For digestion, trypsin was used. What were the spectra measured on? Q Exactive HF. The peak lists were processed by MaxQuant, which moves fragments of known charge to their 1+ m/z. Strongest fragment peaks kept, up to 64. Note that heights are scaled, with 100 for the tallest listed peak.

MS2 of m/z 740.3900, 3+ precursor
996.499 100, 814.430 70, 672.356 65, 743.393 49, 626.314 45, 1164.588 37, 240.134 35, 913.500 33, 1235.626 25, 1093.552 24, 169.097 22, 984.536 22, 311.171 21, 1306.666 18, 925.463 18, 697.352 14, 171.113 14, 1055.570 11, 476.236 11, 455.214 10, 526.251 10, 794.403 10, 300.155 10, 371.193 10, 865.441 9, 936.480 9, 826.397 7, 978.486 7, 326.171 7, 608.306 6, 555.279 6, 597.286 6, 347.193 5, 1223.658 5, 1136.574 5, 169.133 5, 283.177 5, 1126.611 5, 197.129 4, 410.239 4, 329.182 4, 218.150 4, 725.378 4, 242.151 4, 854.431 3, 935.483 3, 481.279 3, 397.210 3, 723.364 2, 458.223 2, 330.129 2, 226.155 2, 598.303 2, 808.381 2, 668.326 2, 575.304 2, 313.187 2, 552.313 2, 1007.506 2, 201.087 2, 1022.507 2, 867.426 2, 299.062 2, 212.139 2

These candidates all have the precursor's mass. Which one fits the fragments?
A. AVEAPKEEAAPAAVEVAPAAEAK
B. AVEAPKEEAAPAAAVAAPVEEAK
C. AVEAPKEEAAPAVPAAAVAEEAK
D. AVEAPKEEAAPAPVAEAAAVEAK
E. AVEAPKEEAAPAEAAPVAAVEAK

B

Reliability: firm, 99%
Matched peaks:
- b10, 996.499
- y8, 814.430
- y6, 672.356
- y7, 743.393
- int PKEEAA, 626.314
- b12, 1164.588
- int AAP, 240.134
- y9, 913.500
- b13, 1235.626
- b11, 1093.552
- int AP, 169.097
- y10, 984.536
- int AAPA, 311.171
- b14, 1306.666
- b9, 925.463
- b2, 171.113
- y11, 1055.570
- y4, 476.236
- int PVEE, 455.214
- int PVEEA, 526.251
- b3, 300.155
- b4, 371.193
- b10-H2O, 978.486
- int PVE, 326.171
- int PKEEA, 555.279
- y3, 347.193
- y13, 1223.658
- int PV-CO, 169.133
- y12, 1126.611
- int PV, 197.129
- int PAAAV, 410.239
- y3-H2O, 329.182
- y2, 218.150
- b7, 725.378
- int AAV, 242.151
- b8, 854.431
- int PAAAVA, 481.279
- int VEAP, 397.210
- y4-H2O, 458.223
- int EEA, 330.129
- int PK, 226.155
- y5, 575.304
- int AAAV, 313.187
- int EA, 201.087